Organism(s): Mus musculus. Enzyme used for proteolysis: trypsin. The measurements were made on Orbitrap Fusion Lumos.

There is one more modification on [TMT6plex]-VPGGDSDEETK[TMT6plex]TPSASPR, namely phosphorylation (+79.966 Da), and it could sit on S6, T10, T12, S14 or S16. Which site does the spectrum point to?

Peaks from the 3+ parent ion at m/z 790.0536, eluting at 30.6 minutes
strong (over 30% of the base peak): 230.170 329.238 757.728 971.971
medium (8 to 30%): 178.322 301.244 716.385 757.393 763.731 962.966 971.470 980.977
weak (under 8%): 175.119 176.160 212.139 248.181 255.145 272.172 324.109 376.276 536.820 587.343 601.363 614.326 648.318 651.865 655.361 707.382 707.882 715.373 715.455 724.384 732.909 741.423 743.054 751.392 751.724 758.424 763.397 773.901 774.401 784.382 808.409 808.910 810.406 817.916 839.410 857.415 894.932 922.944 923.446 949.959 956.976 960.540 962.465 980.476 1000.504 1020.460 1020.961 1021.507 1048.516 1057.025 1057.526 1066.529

Ion evidence (y9²⁺ at 587.343, y10²⁺ at 651.865 and y11²⁺ at 716.385) fits S6, not T10. Placement on S6 fits y9²⁺ at 587.343, y10²⁺ at 651.865 and y11²⁺ at 716.385; placement on T12 does not. A modification at S6 accounts for y6 at 614.326, y10²⁺ at 651.865 and y11²⁺ at 716.385, whereas one at S14 does not. S6 is the modified position, so the peptide reads [TMT6plex]-VPGGDS[Phospho]DEETK[TMT6plex]TPSASPR.

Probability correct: 98%
Fragment assignments:
mz,ion
230.170,cleaved tag
329.238,b1
301.244,a1
971.470,y17-H3PO4²⁺
757.393,prec-H3PO4³⁺
716.385,y11²⁺
614.326,y6
1020.961,y17²⁺+i
784.382,prec-NH3³⁺
255.145,y2-NH3
774.401,y12²⁺+i
651.865,y10²⁺
923.446,y16-H3PO4²⁺+i
587.343,y9²⁺
655.361,b5
715.373,y7
272.172,y2
808.409,y13-H3PO4²⁺
175.119,y1
707.882,y11-H2O²⁺+i
773.901,y12²⁺
707.382,y11-H2O²⁺
839.410,b7-H3PO4
922.944,y16-H3PO4²⁺
1020.460,y17²⁺
724.384,b6-H3PO4
536.820,y8²⁺